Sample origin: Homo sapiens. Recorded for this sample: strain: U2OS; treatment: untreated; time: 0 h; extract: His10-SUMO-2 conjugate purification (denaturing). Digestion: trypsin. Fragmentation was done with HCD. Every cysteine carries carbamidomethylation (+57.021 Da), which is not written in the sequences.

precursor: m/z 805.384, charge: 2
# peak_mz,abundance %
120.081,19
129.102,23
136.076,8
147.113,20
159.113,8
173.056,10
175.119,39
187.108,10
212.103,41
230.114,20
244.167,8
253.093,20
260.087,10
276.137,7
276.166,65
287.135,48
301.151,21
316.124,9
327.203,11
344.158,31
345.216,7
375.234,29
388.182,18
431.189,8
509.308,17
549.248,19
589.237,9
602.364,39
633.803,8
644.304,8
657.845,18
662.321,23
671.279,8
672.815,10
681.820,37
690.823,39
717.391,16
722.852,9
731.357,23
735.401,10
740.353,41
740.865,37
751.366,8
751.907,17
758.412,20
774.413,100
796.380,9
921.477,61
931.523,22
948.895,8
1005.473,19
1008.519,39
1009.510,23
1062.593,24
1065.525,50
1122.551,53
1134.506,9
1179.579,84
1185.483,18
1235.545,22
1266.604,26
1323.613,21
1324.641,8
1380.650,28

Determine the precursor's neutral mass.
1608.753 Da. Working: subtract the proton mass 1.00728 from the m/z, then multiply by 2.

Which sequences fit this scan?
[+43.0058]-SVGGSGGGSFGDNLVTR, firm, 99%

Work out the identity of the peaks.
[(120.081, "imm. F"), (173.056, "int(GD)"), (175.119, "y1"), (212.103, "b2-H2O"), (230.114, "b2"), (276.166, "y2"), (287.135, "b3"), (301.151, "int(VGGS)"), (327.203, "int(NLV)"), (344.158, "b4"), (375.234, "y3"), (431.189, "b5"), (602.364, "y5"), (633.803, "y13(2+)"), (662.321, "y14(2+)"), (671.279, "b9-H2O"), (681.820, "y15-H2O(2+)"), (690.823, "y15(2+)"), (717.391, "y6"), (731.357, "y16-H2O(2+)"), (740.353, "y16(2+)"), (774.413, "y7"), (796.380, "p-H2O(2+)"), (921.477, "y8"), (1008.519, "y9"), (1065.525, "y10"), (1122.551, "y11"), (1179.579, "y12"), (1235.545, "b14"), (1266.604, "y13"), (1323.613, "y14"), (1380.650, "y15")]

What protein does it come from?
Prelamin-A/C (LMNA, P02545), residues 628 to 644.

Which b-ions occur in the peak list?
b2, b3, b4, b5 and b14.

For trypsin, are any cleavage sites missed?
None were missed.